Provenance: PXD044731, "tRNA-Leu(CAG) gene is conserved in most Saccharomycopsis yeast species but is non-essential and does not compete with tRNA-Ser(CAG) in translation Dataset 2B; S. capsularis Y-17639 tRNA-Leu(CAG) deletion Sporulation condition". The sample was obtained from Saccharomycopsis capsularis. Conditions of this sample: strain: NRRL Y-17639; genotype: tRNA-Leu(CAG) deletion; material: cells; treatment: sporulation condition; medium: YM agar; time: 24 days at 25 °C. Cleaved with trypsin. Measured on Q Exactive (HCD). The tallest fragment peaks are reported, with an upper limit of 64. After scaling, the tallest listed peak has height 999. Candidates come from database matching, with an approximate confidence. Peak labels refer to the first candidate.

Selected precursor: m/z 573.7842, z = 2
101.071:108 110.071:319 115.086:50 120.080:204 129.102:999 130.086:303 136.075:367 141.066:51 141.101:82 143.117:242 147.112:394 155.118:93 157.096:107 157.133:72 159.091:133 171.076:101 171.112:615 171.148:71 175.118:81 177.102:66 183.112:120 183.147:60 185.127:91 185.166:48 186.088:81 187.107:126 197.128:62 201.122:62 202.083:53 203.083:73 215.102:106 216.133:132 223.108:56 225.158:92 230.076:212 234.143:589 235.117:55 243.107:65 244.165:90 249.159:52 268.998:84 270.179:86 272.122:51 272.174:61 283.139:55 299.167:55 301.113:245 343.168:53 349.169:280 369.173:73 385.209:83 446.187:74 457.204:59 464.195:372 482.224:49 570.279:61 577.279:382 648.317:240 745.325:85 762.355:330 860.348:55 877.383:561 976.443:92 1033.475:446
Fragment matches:
147.112 y1
234.143 y2
349.169 y3
464.195 y4
577.279 y5
762.355 y7
197.128 b2
385.209 b4
570.279 b6
129.102 y1-H2O
130.086 y1-NH3
216.133 y2-H2O
446.187 y4-H2O
745.325 y7-NH3
299.167 internal ANL
Sequence: (+26.02)-AVSTANLDDSK
Assignment confidence: fair, 70%
Alternative assignments: (+26.02)-AVSTNALDDSK, speculative, 5%